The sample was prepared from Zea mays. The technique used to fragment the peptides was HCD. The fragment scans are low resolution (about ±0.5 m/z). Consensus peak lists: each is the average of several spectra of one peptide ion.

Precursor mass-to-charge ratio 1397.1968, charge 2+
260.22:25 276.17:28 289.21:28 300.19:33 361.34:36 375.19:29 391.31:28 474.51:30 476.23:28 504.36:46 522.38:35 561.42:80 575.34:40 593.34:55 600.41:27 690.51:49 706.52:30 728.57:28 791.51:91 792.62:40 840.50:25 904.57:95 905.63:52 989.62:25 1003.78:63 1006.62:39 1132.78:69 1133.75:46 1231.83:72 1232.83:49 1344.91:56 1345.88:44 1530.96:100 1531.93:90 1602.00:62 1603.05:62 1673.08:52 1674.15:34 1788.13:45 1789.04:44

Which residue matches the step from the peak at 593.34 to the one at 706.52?
Peak-to-peak difference 113.18; matches leucine or isoleucine (L/I), residue mass 113.08.

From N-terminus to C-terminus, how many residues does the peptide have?
It has 27 residues.

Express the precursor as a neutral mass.
2792.379 Da, which is the difference m/z − 1.00728 multiplied by 2.

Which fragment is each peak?
- 260.22: y2
- 361.34: y3
- 474.51: y4
- 561.42: y5
- 690.51: y6
- 791.51: y7
- 904.57: y8
- 1003.78: y9
- 1132.78: y10
- 1231.83: y11
- 1344.91: y12
- 1530.96: y14
- 1602.00: y15
- 1673.08: y16
- 1788.13: y17
- 375.19: b4
- 522.38: b5
- 593.34: b6
- 706.52: b7
- 1006.62: b10
- 728.57: y13-H2O^2
- 300.19: b3-H2O
- 504.36: b5-H2O
- 575.34: b6-H2O
- 989.62: b10-NH3
- 792.62: y7 isotope
- 905.63: y8 isotope
- 1133.75: y10 isotope
- 1232.83: y11 isotope
- 1345.88: y12 isotope
- 1531.93: y14 isotope
- 1603.05: y15 isotope
- 1674.15: y16 isotope
- 1789.04: y17 isotope

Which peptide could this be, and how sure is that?
DAMGFALDNADAAGEIVEVLTESLTLK
How sure: 99%
Not ruled out: -